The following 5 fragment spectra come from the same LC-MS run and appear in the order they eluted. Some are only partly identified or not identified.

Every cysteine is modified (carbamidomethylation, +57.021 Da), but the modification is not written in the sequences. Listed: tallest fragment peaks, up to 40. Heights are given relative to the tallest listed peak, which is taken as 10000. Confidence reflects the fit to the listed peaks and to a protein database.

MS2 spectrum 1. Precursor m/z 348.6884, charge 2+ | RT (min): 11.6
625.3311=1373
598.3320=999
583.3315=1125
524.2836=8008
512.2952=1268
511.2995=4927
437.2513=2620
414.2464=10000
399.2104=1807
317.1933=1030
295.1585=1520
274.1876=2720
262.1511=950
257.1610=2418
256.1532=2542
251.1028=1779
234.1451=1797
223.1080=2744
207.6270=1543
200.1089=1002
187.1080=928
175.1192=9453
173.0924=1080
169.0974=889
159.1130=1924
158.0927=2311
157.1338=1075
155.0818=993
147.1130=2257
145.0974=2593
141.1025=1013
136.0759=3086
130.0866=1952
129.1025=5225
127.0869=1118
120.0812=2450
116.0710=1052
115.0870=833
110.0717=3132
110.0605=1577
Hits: no peptide assigned
Observed mass: 695.362 Da

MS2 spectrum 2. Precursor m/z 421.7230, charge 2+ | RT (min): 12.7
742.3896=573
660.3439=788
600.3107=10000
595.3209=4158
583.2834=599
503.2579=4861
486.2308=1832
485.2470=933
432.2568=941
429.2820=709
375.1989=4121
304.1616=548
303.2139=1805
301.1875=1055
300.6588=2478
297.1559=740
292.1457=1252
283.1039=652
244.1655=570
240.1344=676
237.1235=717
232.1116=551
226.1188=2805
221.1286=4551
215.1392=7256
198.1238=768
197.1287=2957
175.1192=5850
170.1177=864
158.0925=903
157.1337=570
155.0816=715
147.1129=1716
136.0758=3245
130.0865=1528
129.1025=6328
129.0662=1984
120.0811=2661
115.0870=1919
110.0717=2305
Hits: unassigned
Observed mass: 841.431 Da

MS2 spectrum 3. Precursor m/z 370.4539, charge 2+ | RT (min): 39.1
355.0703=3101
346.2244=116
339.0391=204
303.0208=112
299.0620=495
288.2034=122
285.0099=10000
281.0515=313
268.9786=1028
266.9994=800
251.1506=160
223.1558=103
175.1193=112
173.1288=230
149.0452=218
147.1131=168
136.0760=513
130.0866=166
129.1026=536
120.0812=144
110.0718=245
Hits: no reliable match
Observed mass: 738.893 Da

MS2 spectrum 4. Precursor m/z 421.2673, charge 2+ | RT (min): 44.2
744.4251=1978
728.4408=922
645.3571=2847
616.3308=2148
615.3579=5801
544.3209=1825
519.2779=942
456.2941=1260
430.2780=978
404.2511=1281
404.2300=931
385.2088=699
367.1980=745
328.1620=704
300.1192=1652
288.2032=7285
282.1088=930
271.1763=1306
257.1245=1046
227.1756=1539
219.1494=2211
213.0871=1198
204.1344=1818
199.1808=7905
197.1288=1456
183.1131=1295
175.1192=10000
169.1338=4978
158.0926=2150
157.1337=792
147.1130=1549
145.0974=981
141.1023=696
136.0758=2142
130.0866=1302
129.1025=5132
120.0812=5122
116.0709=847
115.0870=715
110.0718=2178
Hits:
1) LLANAALR (secure, 98%)
PTMs: none; Observed mass: 840.520 Da
Annotated peaks:
mz,ion
158.0926,y1-NH3
175.1192,y1
199.1808,a2
227.1756,b2
257.1245,int(ANA)
271.1763,y2-NH3
288.2032,y2
328.1620,int(ANAA)
430.2780,y4
544.3209,y5
615.3579,y6
728.4408,y7

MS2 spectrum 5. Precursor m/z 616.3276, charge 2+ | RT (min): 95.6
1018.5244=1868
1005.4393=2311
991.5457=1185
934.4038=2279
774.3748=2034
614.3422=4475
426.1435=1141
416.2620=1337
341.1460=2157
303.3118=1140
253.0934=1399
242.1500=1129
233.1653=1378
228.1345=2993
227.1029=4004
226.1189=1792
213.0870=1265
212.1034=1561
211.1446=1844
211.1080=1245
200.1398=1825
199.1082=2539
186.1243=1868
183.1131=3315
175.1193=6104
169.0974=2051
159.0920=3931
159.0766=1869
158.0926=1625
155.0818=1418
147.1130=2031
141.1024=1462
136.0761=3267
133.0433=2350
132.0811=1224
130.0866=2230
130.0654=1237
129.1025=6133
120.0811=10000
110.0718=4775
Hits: unidentified
Observed mass: 1230.641 Da

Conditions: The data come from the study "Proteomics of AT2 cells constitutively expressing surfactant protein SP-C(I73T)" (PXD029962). Species sampled: Mus musculus. AT2 cells isolated, proteins extracted by MPLEx, reduced, alkylated, trypsin digested, C18 desalted; nanoLC (70 cm C18) on Q Exactive HF-X, data-dependent HCD, label-free. Recorded for this sample: strain: C57BL/6J; material: isolated lung alveolar type 2 cells; genotype: Sftpc I73T knock-in (I73T/CreERT). Enzymatic digestion was performed using trypsin. Fragmentation was carried out by HCD.